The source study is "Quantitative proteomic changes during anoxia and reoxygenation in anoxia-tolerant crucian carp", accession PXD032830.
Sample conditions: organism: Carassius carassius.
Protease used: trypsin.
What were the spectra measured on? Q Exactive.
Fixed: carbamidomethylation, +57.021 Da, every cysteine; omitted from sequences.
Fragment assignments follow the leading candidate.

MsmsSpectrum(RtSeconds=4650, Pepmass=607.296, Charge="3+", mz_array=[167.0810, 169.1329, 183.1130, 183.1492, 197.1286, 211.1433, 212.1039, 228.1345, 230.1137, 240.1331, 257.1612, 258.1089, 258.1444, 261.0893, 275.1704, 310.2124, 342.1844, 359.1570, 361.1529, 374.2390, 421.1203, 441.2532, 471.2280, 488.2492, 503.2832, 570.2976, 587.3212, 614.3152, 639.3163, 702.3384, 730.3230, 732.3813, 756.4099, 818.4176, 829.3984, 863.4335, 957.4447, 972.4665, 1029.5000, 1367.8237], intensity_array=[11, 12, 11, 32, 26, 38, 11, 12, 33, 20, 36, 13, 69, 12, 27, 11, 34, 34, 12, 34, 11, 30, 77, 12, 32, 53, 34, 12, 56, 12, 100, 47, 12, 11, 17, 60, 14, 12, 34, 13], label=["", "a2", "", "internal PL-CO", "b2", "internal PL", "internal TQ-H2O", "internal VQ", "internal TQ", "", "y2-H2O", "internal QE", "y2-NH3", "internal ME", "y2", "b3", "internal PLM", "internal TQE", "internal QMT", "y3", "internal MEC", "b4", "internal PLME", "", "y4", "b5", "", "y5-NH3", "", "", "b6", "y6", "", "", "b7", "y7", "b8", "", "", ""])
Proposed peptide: VPLMECVQMTQEVQK (very strong, 98%)
Mods: only the fixed ones; Molecular formula: C76H130N20O25S3; Share of listed intensity explained: 79%; Bond coverage: 11 of 14; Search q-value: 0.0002; Order not fixed by the main ion series: V1-P2, T10-Q11, Q14-K15